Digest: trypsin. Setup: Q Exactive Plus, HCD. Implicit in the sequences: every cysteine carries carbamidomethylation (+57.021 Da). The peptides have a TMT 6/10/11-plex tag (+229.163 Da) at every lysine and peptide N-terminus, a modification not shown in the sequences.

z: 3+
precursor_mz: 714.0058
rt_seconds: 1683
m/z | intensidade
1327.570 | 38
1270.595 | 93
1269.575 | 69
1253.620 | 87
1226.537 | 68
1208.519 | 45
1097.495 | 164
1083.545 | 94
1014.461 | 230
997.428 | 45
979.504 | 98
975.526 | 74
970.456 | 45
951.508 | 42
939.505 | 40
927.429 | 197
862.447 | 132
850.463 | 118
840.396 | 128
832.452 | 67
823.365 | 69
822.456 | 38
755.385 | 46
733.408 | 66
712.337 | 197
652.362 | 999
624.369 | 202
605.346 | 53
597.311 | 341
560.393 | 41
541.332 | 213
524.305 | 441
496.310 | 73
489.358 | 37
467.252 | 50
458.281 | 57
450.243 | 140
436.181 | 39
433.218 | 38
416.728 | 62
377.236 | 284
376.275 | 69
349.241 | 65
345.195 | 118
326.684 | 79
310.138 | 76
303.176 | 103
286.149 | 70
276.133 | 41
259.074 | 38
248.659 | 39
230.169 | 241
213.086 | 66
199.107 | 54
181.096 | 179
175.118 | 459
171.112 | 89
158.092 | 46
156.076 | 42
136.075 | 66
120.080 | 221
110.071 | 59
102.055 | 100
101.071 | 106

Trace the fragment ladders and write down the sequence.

Charge 3+ and m/z 714.0058 put the neutral mass of the precursor at 2138.996 Da.

y series, C-terminal end first, starting from the mass of water plus a proton (19.018):
y1 175.118: +156.100 = R
y2 303.176: +128.058 = Q
y3 450.243: +147.067 = F
y4 597.311: +147.068 = F
y5 712.337: +115.026 = D
y6 840.396: +128.059 = Q
y7 927.429: +87.033 = S
y8 1014.461: +87.032 = S
What is left from the last y ion to MH+: 1125.54 = a gap of unknown composition

The b ladder begins at 1.007 (a proton) and is read from the N-terminus:
b1 377.236: +376.229 = F with the terminal +229.16
b2 524.305: +147.069 = F
b3 652.362: +128.057 = Q
b5 850.463: +198.101 = maybe P + T; order not shown
b6 979.504: +129.041 = E

The complement of y 1014.461 lies 147.05 from b 979.504: M(+15.99)

Partial sequence: FFQ<gap 198.101>EM(+15.99)SSQDFFQR.

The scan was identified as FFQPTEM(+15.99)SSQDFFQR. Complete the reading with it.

- PT: calculated 198.100, observed 198.101
The whole peptide comes to 2138.993 Da, against 2138.996 measured.

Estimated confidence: 0.99
Labelled peaks: 101.071 imm. Q, 102.055 imm. E, 120.080 imm. F, 158.092 y1-NH3, 171.112 int(PT-CO), 175.118 y1, 181.096 int(PT-H2O), 199.107 int(PT), 230.169 whole tag, 276.133 int(FQ), 286.149 y2-NH3, 303.176 y2, 349.241 a1, 377.236 b1, 433.218 y3-NH3, 450.243 y3, 496.310 a2, 524.305 b2, 597.311 y4, 624.369 a3, 652.362 b3, 712.337 y5, 823.365 y6-NH3, 832.452 b5-H2O, 840.396 y6, 850.463 b5, 927.429 y7, 951.508 a6, 979.504 b6, 997.428 y8-NH3, 1014.461 y8, 1097.495 y9-CH4SO, 1226.537 y10-CH4SO
Probable second peptide in the scan: DIFQEIYDR, charge 2, m/z 714.37; its peaks: 458.281 b2, 605.346 b3, 733.408 b4, 862.447 b5, 970.456 y7, 975.526 b6, 1083.545 y8, 1253.620 b8